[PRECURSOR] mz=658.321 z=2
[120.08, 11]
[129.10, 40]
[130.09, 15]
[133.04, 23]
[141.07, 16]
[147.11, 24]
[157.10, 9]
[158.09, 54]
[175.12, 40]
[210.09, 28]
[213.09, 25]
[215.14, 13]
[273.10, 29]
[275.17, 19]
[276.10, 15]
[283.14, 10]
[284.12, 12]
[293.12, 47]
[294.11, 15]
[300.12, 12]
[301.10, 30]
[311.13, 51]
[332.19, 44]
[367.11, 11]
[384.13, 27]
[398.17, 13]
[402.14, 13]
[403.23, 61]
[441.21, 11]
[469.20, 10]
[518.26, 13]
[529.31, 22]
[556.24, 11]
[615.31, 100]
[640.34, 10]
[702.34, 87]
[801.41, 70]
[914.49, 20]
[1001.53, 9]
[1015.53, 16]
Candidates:
- [+26.0157]-NC[+57.0215]TIVSPDAGGAK, probable
Calculated mass: 1314.6238 Da | Share of listed intensity explained: 67% | Protein's organism: Homo sapiens
Fragment assignments:
615.31: y7
702.34: y8
801.41: y9
403.23: y5
332.19: y4
129.10: y1-18
301.10: b2
273.10: a2
384.13: b3-18
213.09: internal PD
147.11: y1
133.04: Imm-C(cam)
914.49: y10
275.17: y3
1015.53: y11
141.07: b1
130.09: y1-17
215.14: internal TI
518.26: y6
402.14: b3
398.17: internal PDAGG
300.12: internal SPD
284.12: internal PDA
469.20: internal PDAGGA

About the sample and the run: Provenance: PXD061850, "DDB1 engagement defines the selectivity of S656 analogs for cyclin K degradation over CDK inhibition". The origin of the sample is Homo sapiens. Sample details: strain: OCI-AML5; material: cells. Digestion protease: trypsin. Note that the data were acquired on Q Exactive HF with HCD fragmentation.